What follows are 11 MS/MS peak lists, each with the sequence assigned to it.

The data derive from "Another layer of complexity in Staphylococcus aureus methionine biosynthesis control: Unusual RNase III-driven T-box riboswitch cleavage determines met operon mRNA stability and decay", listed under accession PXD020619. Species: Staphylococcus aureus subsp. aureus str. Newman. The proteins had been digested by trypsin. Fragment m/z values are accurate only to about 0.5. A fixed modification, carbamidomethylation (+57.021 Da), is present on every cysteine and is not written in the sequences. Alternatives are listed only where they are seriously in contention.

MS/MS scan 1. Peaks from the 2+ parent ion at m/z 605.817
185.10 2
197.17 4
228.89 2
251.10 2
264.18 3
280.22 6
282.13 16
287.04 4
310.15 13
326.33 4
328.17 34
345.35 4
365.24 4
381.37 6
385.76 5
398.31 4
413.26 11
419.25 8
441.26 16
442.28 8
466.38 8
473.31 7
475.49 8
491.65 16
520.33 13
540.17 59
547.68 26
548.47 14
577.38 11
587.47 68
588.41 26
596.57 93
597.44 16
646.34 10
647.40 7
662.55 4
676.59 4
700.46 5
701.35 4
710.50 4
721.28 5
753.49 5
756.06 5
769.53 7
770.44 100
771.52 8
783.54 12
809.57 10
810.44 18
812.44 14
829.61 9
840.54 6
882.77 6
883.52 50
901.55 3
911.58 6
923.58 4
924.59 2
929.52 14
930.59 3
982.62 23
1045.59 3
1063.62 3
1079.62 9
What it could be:
1. MPVIYSTHPR(+10.01) | near certain, 99%
Matched intensity: 56% | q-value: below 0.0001 | Observed mass: 1209.619 Da | Order taken from the database: Y5-S6
Annotated peaks:
y1: 185.10
y2-H2O: 264.18
y2: 282.13
b3-H2O: 310.15
b3: 328.17
y6++: 385.76
a4: 413.26
y3: 419.25
b4: 441.26
y4: 520.33
y9++: 540.17
precursor-H2O++: 596.57
y6-NH3: 753.49
y6: 770.44
y6 13C: 771.52
y7: 883.52
a8: 901.55
b8-H2O: 911.58
b8: 929.52
b8 13C: 930.59
y8: 982.62
y9: 1079.62

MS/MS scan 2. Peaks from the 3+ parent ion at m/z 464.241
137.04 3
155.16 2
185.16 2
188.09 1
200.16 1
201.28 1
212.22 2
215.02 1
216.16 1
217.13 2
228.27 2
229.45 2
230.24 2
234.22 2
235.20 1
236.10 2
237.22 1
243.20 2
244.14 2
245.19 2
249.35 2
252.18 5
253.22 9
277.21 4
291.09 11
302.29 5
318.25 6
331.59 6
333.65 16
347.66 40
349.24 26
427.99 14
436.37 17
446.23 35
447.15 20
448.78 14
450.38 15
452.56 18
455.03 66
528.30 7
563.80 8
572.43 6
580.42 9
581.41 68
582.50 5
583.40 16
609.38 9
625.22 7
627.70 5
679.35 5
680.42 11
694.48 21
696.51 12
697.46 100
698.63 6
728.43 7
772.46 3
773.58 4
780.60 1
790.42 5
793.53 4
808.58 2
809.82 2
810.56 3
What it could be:
1. K(+8.01)AQNMINDAQNK(+8.01) | near certain, 99%
Matched intensity: 48% | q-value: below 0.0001 | Observed mass: 1389.701 Da | Order taken from the database: K1-Q3, D8-K12
Annotated peaks:
y2-NH3: 252.18
b3-H2O: 318.25
b6++: 347.66
y6++: 349.24
b4: 450.38
y9++: 528.30
b5: 581.41
b5 13C: 582.50
y5: 583.40
y6-NH3: 680.42
b6: 694.48
y6: 697.46
y6 13C: 698.63
y7-NH3: 793.53
y7: 810.56

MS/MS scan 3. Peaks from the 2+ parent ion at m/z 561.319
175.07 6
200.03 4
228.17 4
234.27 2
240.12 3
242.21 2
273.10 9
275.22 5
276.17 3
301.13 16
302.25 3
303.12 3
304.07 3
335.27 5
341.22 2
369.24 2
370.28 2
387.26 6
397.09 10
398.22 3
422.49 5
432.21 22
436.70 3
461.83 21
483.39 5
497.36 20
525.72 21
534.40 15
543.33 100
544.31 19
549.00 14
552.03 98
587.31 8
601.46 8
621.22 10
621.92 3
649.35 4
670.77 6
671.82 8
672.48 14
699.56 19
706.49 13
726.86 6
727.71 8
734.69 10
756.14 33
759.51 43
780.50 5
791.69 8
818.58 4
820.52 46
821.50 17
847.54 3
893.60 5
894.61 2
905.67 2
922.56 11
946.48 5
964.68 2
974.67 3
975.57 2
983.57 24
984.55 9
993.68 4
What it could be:
1. AGAYSANVLKK | near certain, 99%
Matched intensity: 38% | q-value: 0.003 | Observed mass: 1120.623 Da | Order taken from the database: N7-L9
Annotated peaks:
b3: 200.03
y2: 275.22
y5++: 301.13
a4: 335.27
b5-H2O: 432.21
y8++: 461.83
y9++: 497.36
y10++: 525.72
precursor-H2O++: 552.03
y5: 601.46
y6: 672.48
y7: 759.51
b9: 847.54
y8: 922.56
y9: 993.68

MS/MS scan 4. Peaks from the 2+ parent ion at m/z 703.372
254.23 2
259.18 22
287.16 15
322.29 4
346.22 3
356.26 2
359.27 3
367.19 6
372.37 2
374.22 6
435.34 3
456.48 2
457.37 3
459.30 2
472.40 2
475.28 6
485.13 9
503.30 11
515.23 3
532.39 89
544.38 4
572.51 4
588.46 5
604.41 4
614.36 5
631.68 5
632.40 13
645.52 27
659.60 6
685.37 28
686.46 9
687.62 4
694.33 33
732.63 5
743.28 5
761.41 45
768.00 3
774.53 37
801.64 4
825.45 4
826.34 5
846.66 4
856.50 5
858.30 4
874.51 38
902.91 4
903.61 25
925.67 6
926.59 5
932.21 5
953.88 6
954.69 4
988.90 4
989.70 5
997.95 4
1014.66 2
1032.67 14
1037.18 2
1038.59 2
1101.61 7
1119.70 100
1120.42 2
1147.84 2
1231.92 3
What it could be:
1. (+26.02)-FLSEEELPIFR | very likely, 85%
Matched intensity: 74% | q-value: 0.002 | Observed mass: 1404.729 Da | Order taken from the database: F1-L2, F10-R11
Annotated peaks:
a2: 259.18
b2: 287.16
y2: 322.29
a3: 346.22
b3-H2O: 356.26
b3: 374.22
y3: 435.34
a4: 475.28
b4: 503.30
y4: 532.39
a5: 604.41
b5-H2O: 614.36
b5: 632.40
y5: 645.52
precursor-H2O++: 694.33
b6: 761.41
y6: 774.53
b7-H2O: 856.50
b7: 874.51
y7: 903.61
y8-H2O: 1014.66
y8: 1032.67
y9-H2O: 1101.61
y9: 1119.70

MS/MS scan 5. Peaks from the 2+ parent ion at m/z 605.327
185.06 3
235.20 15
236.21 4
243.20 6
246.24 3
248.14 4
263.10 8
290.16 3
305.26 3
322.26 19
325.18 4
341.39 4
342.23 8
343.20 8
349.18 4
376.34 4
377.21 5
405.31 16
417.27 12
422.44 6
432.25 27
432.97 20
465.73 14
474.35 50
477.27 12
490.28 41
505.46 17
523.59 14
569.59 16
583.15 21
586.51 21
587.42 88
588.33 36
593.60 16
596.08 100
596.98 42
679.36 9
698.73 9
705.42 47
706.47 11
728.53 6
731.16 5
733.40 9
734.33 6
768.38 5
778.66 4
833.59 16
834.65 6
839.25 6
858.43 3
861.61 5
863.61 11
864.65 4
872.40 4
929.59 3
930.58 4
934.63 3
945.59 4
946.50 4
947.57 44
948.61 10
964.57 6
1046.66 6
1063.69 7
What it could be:
1. YVNKVEQTTK | near certain, 99%
Matched intensity: 43% | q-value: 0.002 | Observed mass: 1208.639 Da | Order taken from the database: V5-E6
Annotated peaks:
a2: 235.20
y2: 248.14
b2: 263.10
b3: 377.21
y7++: 417.27
y8++: 474.35
y4: 477.27
b4: 505.46
precursor-H2O++: 596.08
y6: 705.42
y6 13C: 706.47
b6: 733.40
y7: 833.59
y7 13C: 834.65
b7: 861.61
y8-H2O: 929.59
y8-NH3: 930.58
a8: 934.63
b8-NH3: 945.59
y8: 947.57
y8 13C: 948.61
y9: 1046.66
b9: 1063.69

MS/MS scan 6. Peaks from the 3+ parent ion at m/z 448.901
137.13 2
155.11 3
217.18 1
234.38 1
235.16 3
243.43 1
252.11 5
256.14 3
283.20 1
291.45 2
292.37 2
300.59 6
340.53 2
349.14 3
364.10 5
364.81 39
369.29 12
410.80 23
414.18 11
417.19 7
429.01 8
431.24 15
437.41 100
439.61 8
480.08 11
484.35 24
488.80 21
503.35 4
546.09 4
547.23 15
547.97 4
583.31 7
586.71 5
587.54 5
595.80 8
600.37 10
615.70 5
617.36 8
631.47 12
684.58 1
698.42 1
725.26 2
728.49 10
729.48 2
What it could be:
1. NHK(+8.01)DNPFDLTK(+8.01) | near certain, 99%
Matched intensity: 45% | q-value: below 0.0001 | Observed mass: 1343.681 Da | Order taken from the database: N1-H2, K3-D4
Annotated peaks:
y1-H2O: 137.13
y1: 155.11
b2-NH3: 235.16
y2: 256.14
y6++: 364.81
y3: 369.29
b7++: 431.24
y4: 484.35
b8++: 488.80
b4: 503.35
y9++: 547.23
b10++: 595.80
b5-NH3: 600.37
b5: 617.36
y5: 631.47
y6: 728.49
y6 13C: 729.48

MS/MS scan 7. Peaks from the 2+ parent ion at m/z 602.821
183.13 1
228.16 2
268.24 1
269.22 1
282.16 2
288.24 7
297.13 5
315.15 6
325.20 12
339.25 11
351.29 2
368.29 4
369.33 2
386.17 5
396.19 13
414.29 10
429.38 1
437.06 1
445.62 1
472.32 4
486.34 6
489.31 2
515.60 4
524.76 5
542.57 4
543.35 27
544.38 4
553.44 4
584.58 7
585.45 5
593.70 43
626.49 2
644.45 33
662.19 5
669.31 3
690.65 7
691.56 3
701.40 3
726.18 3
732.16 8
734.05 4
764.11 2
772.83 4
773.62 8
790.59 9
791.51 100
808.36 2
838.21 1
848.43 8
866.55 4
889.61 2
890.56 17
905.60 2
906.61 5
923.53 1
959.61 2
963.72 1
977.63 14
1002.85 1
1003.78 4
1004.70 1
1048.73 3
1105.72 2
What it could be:
1. VGASVFTGFGPR(+10.01) | near certain, 99%
Matched intensity: 69% | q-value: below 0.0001 | Observed mass: 1203.627 Da | Order taken from the database: P11-R12
Annotated peaks:
b3: 228.16
y2: 282.16
b4-H2O: 297.13
b4: 315.15
y3: 339.25
b5-H2O or y7++: 396.19
b5: 414.29
y4: 486.34
y9++: 489.31
y5: 543.35
y5 13C: 544.38
y11++: 553.44
precursor-H2O++: 593.70
y6-H2O: 626.49
y6: 644.45
b8-H2O: 701.40
y7: 791.51
b9-H2O: 848.43
b9: 866.55
y8: 890.56
b10: 923.53
y9: 977.63
y10: 1048.73
y11: 1105.72

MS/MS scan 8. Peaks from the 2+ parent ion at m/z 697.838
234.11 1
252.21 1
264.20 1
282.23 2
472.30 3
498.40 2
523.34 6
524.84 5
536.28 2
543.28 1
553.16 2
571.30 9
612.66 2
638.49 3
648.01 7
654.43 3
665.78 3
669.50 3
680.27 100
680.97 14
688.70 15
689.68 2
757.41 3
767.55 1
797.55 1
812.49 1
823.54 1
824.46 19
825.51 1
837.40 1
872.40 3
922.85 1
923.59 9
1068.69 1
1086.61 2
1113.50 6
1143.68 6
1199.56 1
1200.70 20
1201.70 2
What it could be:
1. GHGGYVGEDQIPR(+10.01) | near certain, 99%
Matched intensity: 42% | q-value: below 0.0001 | Observed mass: 1393.661 Da | Order taken from the database: G4-Y5, G7-E8, Q10-I11, P12-R13
Annotated peaks:
b3: 252.21
y2-H2O: 264.20
y2: 282.23
b5: 472.30
y4: 523.34
b6: 571.30
y5: 638.49
y12++: 669.50
precursor-H2O++: 688.70
b8: 757.41
y7: 824.46
y7 13C: 825.51
b9: 872.40
y8: 923.59
b11: 1113.50
y10: 1143.68
y11: 1200.70
y11 13C: 1201.70

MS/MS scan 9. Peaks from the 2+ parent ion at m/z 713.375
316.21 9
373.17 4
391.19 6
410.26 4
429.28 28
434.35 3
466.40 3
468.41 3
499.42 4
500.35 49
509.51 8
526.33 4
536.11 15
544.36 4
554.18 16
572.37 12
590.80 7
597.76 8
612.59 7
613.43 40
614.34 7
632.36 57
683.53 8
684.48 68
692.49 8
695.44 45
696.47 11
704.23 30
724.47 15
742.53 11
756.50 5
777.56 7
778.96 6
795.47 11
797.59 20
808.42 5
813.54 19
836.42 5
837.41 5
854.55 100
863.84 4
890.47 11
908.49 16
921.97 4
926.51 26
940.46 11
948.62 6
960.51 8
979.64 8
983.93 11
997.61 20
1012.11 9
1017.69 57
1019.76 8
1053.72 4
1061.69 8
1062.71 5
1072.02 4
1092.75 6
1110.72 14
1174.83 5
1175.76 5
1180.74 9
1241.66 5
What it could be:
1. GSTYYGIALALMR(+10.01) | near certain, 99%
Matched intensity: 65% | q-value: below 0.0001 | Observed mass: 1424.735 Da | Order taken from the database: G1-T3
Annotated peaks:
y2: 316.21
b4-H2O: 391.19
y3: 429.28
y4: 500.35
y9++: 509.51
a5: 544.36
b5-H2O: 554.18
b5: 572.37
y5: 613.43
y5 13C: 614.34
y6: 684.48
precursor-H2O++: 704.23
b7-H2O: 724.47
b7: 742.53
b8-H2O: 795.47
y7: 797.59
b8: 813.54
y8: 854.55
b9-H2O: 908.49
b9: 926.51
b10-H2O: 979.64
b10: 997.61
y9: 1017.69
b11-H2O: 1092.75
b11: 1110.72
y10: 1180.74
b12: 1241.66

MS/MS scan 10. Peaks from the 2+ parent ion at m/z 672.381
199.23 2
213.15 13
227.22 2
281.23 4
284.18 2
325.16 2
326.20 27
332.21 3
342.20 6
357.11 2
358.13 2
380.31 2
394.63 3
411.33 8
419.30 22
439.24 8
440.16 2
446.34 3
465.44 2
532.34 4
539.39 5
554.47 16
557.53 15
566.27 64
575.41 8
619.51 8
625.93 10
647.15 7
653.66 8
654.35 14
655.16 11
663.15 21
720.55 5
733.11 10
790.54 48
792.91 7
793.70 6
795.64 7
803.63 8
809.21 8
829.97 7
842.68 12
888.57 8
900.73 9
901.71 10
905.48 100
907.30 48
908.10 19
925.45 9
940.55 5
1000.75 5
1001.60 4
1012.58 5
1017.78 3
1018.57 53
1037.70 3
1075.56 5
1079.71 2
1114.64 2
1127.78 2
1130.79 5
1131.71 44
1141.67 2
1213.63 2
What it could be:
1. LVLIDGNSLSFR(+10.01) | near certain, 99%
Matched intensity: 61% | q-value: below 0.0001 | Observed mass: 1342.747 Da | Order taken from the database: L1-V2, G6-N7, F11-R12
Annotated peaks:
b2: 213.15
b3: 326.20
y2: 332.21
a4: 411.33
y3: 419.30
b4: 439.24
b4 13C: 440.16
y4: 532.34
b5: 554.47
y10-H2O++: 557.53
y10++: 566.27
y5: 619.51
y7: 790.54
b8-NH3: 795.64
y8-NH3: 888.57
y8: 905.48
b9: 925.45
b10: 1012.58
y9: 1018.57
y10-NH3: 1114.64
y10: 1131.71
b11-H2O: 1141.67
y11-NH3: 1213.63

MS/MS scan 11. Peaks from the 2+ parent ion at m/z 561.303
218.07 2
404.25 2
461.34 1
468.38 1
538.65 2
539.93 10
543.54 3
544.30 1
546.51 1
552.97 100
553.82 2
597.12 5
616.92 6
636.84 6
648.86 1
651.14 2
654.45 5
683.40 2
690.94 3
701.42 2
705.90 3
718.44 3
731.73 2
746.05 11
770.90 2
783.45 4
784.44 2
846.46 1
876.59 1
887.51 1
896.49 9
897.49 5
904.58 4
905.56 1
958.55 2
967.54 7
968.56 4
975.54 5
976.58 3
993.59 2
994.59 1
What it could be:
1. (+26.02)-KAIESYWAK | very likely, 85%
Matched intensity: 25% | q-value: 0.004 | Observed mass: 1120.591 Da | Order taken from the database: S5-Y6
Annotated peaks:
y3: 404.25
b4: 468.38
y5: 654.45
b6-NH3: 701.42
b6: 718.44
y6: 783.45
y6 13C: 784.44
y7: 896.49
y7 13C: 897.49
b7: 904.58
b7 13C: 905.56
y8: 967.54
y8 13C: 968.56
b8: 975.54
b8 13C: 976.58